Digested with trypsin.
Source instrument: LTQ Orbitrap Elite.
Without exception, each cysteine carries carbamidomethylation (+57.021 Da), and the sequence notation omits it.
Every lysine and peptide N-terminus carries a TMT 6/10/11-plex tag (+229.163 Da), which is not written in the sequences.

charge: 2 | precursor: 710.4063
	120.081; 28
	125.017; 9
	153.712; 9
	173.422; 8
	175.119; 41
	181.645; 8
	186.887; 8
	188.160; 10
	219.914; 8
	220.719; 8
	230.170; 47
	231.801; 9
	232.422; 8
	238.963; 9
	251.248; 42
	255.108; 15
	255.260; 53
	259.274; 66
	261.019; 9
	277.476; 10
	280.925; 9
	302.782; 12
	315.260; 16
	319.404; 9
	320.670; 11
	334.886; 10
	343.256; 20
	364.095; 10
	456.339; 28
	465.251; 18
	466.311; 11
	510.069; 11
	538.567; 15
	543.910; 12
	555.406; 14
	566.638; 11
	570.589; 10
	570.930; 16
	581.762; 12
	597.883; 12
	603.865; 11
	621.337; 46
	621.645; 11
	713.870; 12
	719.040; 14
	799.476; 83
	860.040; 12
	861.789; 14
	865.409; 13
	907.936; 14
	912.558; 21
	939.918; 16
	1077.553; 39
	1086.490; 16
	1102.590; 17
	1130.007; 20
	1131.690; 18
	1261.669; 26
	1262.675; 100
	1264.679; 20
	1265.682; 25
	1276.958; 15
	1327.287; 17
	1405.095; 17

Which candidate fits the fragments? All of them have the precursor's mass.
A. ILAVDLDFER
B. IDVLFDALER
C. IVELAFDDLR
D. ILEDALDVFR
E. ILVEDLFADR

Chosen: E (ILVEDLFADR).

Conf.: very strong, 98%
Annotated peaks:
120.081  imm(F)
175.119  y(1)
230.170  tag ion
315.260  a(1)
343.256  b(1)
456.339  b(2)
555.406  b(3)
621.337  y(5)
799.476  b(5)
865.409  y(7)
912.558  b(6)
1077.553  y(9)